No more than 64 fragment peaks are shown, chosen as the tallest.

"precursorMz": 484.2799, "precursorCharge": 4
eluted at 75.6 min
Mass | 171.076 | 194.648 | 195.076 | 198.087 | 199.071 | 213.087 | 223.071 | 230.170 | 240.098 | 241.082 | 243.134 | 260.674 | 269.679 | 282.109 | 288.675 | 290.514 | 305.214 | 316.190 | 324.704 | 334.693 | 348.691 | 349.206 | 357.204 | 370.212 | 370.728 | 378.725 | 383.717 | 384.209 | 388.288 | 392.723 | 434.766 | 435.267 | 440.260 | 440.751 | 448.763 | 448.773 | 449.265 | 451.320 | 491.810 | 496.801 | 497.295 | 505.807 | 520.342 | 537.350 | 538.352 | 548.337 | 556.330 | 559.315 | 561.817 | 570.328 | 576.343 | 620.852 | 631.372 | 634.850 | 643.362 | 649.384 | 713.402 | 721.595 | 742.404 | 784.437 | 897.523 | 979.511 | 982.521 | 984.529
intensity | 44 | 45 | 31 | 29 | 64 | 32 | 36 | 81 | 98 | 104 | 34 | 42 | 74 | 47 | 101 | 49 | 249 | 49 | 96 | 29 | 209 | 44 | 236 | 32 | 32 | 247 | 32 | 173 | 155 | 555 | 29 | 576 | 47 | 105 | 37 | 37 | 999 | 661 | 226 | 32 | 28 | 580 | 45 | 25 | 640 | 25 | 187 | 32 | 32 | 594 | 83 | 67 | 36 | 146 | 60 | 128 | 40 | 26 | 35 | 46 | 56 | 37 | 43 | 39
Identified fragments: 451.32 y1; 538.35 y2; 269.68 y2 2+; 576.34 b2; 288.68 b2 2+; 713.40 b3; 357.20 b3 2+; 784.44 b4; 392.72 b4 2+; 897.52 b5; 449.27 b5 2+; 505.81 b6 2+; 570.33 b7 2+; 634.85 b8 2+; 520.34 y2-H2O; 260.67 y2-H2O 2+; 649.38 y3-NH3; 324.70 y3-H2O 2+; 559.32 b2-NH3; 348.69 b3-NH3 2+; 383.72 b4-H2O 2+; 384.21 b4-NH3 2+; 440.26 b5-H2O 2+; 440.75 b5-NH3 2+; 496.80 b6-H2O 2+; 497.30 b6-NH3 2+; 561.82 b7-NH3 2+; 243.13 int(LE); 305.21 whole tag
Assignment: (tmtpro)-RDHALLEEQSK(tmtpro), 99%
Chemical formula: C71[13C]14H142N20[15N]4O26; Calculated monoisotopic mass: 1933.0878 Da; Precursor error: +1.4 ppm; Intensity explained: 69%; Organism: Mus musculus; Residues whose order the peaks leave open: R1-D2

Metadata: The biological material was derived from Mus musculus. Experimental condition: run type: fraction series; material: leukemia cells from xenograft; health: CRLF2-rearranged Ph-like B-cell acute lymphoblastic leukemia; treatment: ruxolitinib in vivo; extract: TiO2 phosphopeptide enrichment; mixed channels: ruxolitinib 0, 3, 7, 28, 56 days in two xenograft models; fraction: 20. Peptides were generated by digestion with trypsin. Instrument: Q Exactive HF; fragmentation: HCD.